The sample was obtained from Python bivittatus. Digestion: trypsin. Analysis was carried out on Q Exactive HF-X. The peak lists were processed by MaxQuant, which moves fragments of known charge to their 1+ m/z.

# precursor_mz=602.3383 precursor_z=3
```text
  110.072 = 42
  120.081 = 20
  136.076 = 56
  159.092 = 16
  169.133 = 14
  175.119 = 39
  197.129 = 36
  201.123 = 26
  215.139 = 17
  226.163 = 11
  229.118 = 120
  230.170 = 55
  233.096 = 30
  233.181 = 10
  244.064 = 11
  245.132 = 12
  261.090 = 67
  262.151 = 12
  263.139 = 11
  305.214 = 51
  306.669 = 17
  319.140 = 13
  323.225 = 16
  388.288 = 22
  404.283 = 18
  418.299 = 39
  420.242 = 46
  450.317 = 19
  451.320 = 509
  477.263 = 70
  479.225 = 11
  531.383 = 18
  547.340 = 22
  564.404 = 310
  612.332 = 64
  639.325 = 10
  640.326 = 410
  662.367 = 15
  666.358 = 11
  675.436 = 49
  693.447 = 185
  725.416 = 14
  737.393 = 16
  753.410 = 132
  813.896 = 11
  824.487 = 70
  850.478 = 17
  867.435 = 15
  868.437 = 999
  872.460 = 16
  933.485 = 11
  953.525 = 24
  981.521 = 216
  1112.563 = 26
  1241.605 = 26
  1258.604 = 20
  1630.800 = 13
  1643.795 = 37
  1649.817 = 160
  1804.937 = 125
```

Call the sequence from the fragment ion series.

At charge 3+, a precursor m/z of 602.3383 gives a neutral mass of 1803.993 Da.

y-ion series, C-terminus onward, starting at 19.018 (water plus a proton):
y1 451.320: +432.302 = K(+304.21)
y2 564.404: +113.084 = L/I
y3 693.447: +129.043 = E
y4 824.487: +131.040 = M
What is left from the last y ion to MH+: 980.51 = residues not identified by this step

b series, N-terminal residue first, counted from a proton (1.007):
b1 420.242: +419.235 = D with the terminal +304.21
b2 477.263: +57.021 = G
b3 640.326: +163.063 = Y
b4 753.410: +113.084 = L/I
b5 868.437: +115.027 = D
b6 981.521: +113.084 = L/I
b7 1112.563: +131.042 = M
b8 1241.605: +129.042 = E
From the final b ion to the whole peptide (MH+ minus water): 545.38 = a gap that may be K(+304.21) + L/I (this step gives no order)

The matched peptide reads [+304.2071]-DGYIDLMELK[+304.2071] and has a calculated mass of 1803.994 Da. The mass differences alone cannot distinguish L from I.

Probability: 0.99
Peak labels:
136.076: imm. Y
201.123: internal ID-28
226.163: y(1)^2+
229.118: internal ID
233.096: internal ME-28
245.132: internal LM
261.090: internal ME
305.214: intact tag
420.242: b(1)
451.320: y(1)
477.263: b(2)
564.404: y(2)
612.332: a(3)
640.326: b(3)
675.436: y(3)-18
693.447: y(3)
725.416: a(4)
753.410: b(4)
824.487: y(4)
868.437: b(5)
953.525: a(6)
981.521: b(6)
1112.563: b(7)
1241.605: b(8)